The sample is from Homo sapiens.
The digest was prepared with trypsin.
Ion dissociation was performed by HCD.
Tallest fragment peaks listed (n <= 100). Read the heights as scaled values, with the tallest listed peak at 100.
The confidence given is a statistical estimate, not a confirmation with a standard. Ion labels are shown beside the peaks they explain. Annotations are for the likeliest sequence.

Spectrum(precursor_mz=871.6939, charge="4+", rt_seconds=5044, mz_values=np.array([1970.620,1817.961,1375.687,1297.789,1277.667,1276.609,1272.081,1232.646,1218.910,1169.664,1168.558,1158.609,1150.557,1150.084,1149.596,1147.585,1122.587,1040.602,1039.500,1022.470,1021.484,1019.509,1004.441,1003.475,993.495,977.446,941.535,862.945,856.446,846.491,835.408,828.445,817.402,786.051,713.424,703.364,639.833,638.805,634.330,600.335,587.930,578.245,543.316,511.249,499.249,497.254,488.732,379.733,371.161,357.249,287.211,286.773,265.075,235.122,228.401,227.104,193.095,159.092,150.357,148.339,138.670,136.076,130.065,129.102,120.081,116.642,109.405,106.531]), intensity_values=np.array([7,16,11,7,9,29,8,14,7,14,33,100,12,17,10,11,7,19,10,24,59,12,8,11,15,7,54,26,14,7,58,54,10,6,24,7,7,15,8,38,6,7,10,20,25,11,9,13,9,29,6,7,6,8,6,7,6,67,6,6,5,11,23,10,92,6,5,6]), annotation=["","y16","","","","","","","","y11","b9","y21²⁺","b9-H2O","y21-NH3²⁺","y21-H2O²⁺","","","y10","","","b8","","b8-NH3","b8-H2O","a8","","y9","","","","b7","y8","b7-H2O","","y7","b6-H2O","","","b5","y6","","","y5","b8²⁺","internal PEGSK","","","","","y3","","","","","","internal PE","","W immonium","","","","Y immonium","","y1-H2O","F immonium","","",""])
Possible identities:
1) [Acetyl]-LHNLNSNWFPEGSKPFIYQEVIDLGGEPIK	90%
Modified residues: acetylation on the N-terminus
Chemical formula: C162H239N39O47
Theoretical neutral mass: 3482.7511 Da
Precursor error: -1.3 ppm
Share of listed intensity explained: 68%
Neutral mass: 3482.746 Da
Residues the ladder does not order: L1-N5, S6-N7, P10-K14, P15-Q19, G26-E27, P28-K30